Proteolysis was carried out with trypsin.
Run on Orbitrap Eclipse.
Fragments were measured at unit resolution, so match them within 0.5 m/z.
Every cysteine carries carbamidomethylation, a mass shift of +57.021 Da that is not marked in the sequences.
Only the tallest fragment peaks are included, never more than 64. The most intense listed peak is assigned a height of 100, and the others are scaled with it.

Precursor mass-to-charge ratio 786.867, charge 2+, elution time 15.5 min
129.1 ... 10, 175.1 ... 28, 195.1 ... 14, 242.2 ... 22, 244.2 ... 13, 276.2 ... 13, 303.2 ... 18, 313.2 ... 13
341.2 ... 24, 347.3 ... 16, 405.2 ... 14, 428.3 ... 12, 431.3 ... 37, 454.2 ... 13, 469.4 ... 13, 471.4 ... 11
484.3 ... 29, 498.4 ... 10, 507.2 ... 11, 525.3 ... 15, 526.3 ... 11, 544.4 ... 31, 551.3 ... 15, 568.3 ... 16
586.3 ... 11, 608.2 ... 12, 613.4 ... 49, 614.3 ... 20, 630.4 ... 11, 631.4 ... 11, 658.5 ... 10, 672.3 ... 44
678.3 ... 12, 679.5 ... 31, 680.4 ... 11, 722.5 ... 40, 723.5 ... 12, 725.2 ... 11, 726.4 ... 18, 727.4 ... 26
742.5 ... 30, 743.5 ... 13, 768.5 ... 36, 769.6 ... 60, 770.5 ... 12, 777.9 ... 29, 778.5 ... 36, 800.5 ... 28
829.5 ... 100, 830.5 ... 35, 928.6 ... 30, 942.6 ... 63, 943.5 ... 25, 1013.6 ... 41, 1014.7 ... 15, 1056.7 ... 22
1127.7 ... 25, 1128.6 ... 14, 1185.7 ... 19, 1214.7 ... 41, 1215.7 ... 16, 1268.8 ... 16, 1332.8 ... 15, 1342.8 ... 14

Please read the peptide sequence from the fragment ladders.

The precursor, m/z 786.867 with charge state 2+, has neutral mass 1571.719 Da.

The y ladder begins at 19.018 (water plus a proton) and is read from the C-terminus:
y1 175.1: +156.1 = R
y2 276.2: +101.1 = T
y3 347.3: +71.1 = A
y4 484.3: +137.0 = H
y5 613.4: +129.1 = E
y6 742.5: +129.1 = E
y7 829.5: +87.0 = S
y8 942.6: +113.1 = L/I
y9 1013.6: +71.0 = A
y10 1127.7: +114.1 = N
y11 1214.7: +87.0 = S
y(n) 1342.8: +128.1 = possibly K/Q, or A + G (order not shown)
From the last y ion to the whole peptide (MH+): 229.9 = possibly D + D, or E + T, or M + V (order not shown)

Putting the steps together: [229.9][128.1]SNALSEEHATR. This is not a full sequence. L = Leu or Ile.

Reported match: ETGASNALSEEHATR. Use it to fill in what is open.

- ET: calculated 230.090, observed 229.9
- GA: calculated 128.059, observed 128.1
Total: 1571.718 Da calculated, 1571.719 Da from the precursor.

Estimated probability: 0.99
Peak labels: y1 (175.1) | y2 (276.2) | b4-H2O (341.2) | y3 (347.3) | b5-H2O (428.3) | y4 (484.3) | y11++ (608.2) | y5 (613.4) | y13++ (672.3) | y14++ (722.5) | b8-H2O (726.4) | b8-NH3 (727.4) | y6 (742.5) | y6 M+1 (743.5) | p-H2O++ (777.9) | y7 (829.5) | y7 M+1 (830.5) | y8 (942.6) | y9 (1013.6) | y9 M+1 (1014.7) | y10 (1127.7) | y10 M+1 (1128.6) | y11 (1214.7) | y11 M+1 (1215.7) | y13 (1342.8)